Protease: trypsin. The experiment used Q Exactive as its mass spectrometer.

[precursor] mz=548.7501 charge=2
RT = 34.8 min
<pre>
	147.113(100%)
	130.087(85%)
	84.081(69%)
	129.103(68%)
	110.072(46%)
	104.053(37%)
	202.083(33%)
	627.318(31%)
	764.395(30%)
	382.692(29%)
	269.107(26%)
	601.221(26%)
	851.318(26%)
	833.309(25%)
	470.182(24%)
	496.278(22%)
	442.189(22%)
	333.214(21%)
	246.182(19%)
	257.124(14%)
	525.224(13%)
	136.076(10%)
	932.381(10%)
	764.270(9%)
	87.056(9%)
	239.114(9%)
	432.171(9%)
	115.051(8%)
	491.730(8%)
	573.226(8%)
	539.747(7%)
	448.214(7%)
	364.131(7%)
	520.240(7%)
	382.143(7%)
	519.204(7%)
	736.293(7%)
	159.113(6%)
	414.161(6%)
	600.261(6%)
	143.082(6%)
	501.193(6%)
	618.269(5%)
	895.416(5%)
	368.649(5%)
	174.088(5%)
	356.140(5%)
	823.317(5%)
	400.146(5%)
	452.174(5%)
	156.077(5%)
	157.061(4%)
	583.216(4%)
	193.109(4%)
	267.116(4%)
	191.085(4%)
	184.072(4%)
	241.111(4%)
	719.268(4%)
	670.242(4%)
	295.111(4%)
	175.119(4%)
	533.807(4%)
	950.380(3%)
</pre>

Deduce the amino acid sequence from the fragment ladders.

Precursor at m/z 548.7501 and 2+, hence neutral mass 1095.486 Da.

y series, read from the C-terminus, beginning at water plus a proton (19.018):
y1 147.113: +128.095 = K
y2 246.182: +99.069 = V
y3 333.214: +87.032 = S
y4 496.278: +163.064 = Y
y5 627.318: +131.040 = M
y7 895.416: +268.098 = a gap that may be H + M (this step gives no order)
End of the y ladder to MH+: 201.08 = a gap that may be N + S (this step gives no order)

The b-ion series, read from the N-terminus, with a start of 1.007 (one proton):
b 115.051: +114.044 = maybe N, or G + G
b 202.083: +87.032 = S
b 470.182: +268.099 = a gap that may be H + M (this step gives no order)
b 601.221: +131.039 = M
b 851.318: +250.097 = a gap that may be S + Y (this step gives no order)
b 950.380: +99.062 = V
The gap from the last b ion to the whole peptide (MH+, less water) is 128.10, which corresponds to K

That gives {114.044}S{268.099}MYSVK; these steps do not settle the rest.

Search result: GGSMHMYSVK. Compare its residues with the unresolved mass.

GG weighs 114.043, for the gap of 114.044.
MH weighs 268.099, for the gap of 268.099.
The whole peptide comes to 1095.484 Da, against 1095.486 measured.

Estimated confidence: very strong
Interpreted peaks: 84.081 imm. K-NH3, 87.056 a2, 104.053 imm. M, 110.072 imm. H, 115.051 b2, 129.103 y1-H2O, 130.087 y1-NH3, 136.076 imm. Y, 147.113 y1, 174.088 a3, 184.072 b3-H2O, 202.083 b3, 241.111 int MH-CO, 246.182 y2, 267.116 int MY-CO, 269.107 int MH, 295.111 int MY, 333.214 y3, 356.140 int SMH, 364.131 int MYS-H2O, 382.143 int MYS, 382.692 y6++, 400.146 int MHM, 432.171 int HMY, 442.189 a5, 448.214 y7++, 452.174 b5-H2O, 470.182 b5, 491.730 y8++, 496.278 y4, 519.204 int HMYS, 520.240 y9++, 539.747 p-H2O++, 573.226 a6, 583.216 b6-H2O, 601.221 b6, 627.318 y5, 833.309 b8-H2O, 851.318 b8, 895.416 y7, 932.381 b9-H2O, 950.380 b9